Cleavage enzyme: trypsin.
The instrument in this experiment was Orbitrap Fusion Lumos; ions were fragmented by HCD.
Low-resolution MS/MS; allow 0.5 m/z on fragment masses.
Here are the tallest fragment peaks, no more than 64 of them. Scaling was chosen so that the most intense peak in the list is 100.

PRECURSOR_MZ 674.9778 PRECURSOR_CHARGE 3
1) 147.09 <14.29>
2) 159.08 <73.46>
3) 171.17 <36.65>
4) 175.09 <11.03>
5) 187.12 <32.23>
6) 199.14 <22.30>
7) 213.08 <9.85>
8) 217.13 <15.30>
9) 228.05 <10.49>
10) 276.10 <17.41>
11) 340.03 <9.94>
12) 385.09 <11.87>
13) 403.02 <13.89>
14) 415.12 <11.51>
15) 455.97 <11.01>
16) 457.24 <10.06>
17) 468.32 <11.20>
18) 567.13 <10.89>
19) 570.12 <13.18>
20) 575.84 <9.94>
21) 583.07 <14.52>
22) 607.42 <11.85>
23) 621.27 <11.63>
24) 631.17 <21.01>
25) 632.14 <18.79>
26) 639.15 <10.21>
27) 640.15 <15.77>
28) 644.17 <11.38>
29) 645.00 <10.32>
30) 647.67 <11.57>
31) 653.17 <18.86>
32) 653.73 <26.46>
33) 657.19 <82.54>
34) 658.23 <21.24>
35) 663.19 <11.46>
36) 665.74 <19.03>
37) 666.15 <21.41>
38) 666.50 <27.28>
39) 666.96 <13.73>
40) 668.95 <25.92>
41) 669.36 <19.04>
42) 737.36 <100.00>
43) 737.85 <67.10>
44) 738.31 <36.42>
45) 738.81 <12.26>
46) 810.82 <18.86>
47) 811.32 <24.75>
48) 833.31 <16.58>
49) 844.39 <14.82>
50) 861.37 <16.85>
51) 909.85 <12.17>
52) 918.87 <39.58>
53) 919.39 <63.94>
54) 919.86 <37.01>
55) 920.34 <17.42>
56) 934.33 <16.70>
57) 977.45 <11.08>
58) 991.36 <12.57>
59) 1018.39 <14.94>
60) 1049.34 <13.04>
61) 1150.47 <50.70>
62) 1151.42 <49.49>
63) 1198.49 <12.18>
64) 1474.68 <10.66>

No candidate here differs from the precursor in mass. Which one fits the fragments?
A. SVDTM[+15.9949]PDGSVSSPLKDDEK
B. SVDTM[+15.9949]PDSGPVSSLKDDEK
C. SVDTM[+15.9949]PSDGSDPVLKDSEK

It is A, SVDTM[+15.9949]PDGSVSSPLKDDEK.

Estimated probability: 99%
Labelled peaks:
y1 147.09
a2 159.08
b2 187.12
y2 276.10
b4-H2O 385.09
b4 403.02
y12++ 631.17
b13++ 639.15
precursor-H2O+++ 669.36
y14++ 737.36
y15++ 811.32
y7 844.39
y16++ 861.37
y17++ 919.39
y9 1018.39